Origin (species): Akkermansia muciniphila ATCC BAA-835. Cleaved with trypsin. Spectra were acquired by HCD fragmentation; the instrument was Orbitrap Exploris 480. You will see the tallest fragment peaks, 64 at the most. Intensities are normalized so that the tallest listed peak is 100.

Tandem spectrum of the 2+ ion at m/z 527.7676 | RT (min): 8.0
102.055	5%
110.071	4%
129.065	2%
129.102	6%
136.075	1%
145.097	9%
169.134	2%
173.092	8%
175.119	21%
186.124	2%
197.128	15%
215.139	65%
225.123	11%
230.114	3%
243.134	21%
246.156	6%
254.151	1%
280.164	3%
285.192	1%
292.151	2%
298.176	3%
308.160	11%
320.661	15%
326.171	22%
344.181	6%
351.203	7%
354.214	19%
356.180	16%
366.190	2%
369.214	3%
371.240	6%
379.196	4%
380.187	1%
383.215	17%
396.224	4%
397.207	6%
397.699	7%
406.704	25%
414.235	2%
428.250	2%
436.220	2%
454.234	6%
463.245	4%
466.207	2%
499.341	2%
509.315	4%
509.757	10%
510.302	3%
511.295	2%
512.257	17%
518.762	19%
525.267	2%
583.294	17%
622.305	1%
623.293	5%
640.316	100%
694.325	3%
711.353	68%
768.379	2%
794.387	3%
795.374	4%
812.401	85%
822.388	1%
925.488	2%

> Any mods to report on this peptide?
None to report.

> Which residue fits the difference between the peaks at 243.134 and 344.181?
The gap amounts to 101.047; the matching residue is threonine (T) at residue mass 101.048.

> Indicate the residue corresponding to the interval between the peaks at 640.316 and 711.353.
The step is 71.037; alanine (A) has residue mass 71.037 and matches it.

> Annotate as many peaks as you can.
- 102.055: a1
- 110.071: immonium H
- 129.065: internal AG
- 145.097: internal TA-CO
- 173.092: internal TA
- 175.119: y1
- 215.139: a2
- 225.123: b2-H2O
- 230.114: internal TAG
- 243.134: b2
- 246.156: y2
- 292.151: y5²⁺
- 320.661: y6²⁺
- 326.171: b3-H2O
- 344.181: b3
- 356.180: y7²⁺
- 366.190: y3-NH3
- 383.215: y3
- 397.207: b4-H2O
- 397.699: y8-H2O²⁺
- 406.704: y8²⁺
- 454.234: b5-H2O
- 463.245: y9²⁺
- 512.257: y4
- 518.762: precursor-H2O²⁺
- 525.267: b6-H2O
- 583.294: y5
- 622.305: y6-H2O
- 623.293: y6-NH3
- 640.316: y6
- 694.325: y7-NH3
- 711.353: y7
- 794.387: y8-H2O
- 795.374: y8-NH3
- 812.401: y8
- 925.488: y9

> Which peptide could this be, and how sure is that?
ELTAGAEHAR (very high)

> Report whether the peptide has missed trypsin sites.
No.

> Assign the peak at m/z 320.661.
m/z 320.661 corresponds to y6²⁺, i.e. the last 6 residues (GAEHAR), charge 2+.

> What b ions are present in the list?
b2 and b3.